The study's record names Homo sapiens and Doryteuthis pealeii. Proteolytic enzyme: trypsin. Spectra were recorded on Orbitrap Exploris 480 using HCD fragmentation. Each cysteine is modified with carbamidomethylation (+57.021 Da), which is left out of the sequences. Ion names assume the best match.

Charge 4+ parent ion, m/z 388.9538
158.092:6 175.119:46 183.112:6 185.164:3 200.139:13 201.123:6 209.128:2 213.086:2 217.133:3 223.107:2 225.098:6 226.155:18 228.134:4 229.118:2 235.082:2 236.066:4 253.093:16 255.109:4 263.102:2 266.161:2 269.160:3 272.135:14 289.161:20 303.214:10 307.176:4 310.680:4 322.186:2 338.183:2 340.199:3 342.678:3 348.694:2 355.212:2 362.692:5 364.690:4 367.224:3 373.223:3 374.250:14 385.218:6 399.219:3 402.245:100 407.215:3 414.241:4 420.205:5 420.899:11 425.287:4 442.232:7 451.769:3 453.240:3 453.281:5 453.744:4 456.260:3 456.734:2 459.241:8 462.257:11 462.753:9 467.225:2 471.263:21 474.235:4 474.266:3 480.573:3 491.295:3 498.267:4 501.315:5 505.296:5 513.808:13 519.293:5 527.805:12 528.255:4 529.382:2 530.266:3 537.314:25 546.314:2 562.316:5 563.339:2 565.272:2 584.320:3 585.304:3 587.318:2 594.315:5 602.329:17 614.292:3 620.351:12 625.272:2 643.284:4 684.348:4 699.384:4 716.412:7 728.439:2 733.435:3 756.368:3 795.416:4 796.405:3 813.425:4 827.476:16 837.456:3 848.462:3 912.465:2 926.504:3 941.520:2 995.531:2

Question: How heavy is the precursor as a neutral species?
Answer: 1551.786 Da [(m/z − 1.00728) × 4].

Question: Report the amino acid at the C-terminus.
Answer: That is arginine (R).

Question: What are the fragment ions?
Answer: [(158.09, "y1-17"), (175.12, "y1"), (201.12, "a2"), (229.12, "b2"), (269.16, "y4^2+"), (303.21, "y2"), (310.68, "y5-64^2+"), (338.18, "a3"), (342.68, "y5^2+"), (367.22, "y6-64^2+"), (374.25, "y3"), (399.22, "y6^2+"), (442.23, "y10^3+"), (456.73, "y7^2+"), (480.57, "y11^3+"), (498.27, "y8-64^2+"), (528.26, "internal DHKF"), (530.27, "y8^2+"), (537.31, "y4"), (562.32, "y9-64^2+"), (585.30, "y9-18^2+"), (594.32, "y9^2+"), (620.35, "y5-64"), (684.35, "y5"), (733.44, "y6-64"), (756.37, "b6"), (848.46, "y7-64"), (912.47, "y7"), (995.53, "y8-64")]

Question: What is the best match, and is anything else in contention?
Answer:
- LDHKFDLM[+15.9949]YAKR	99%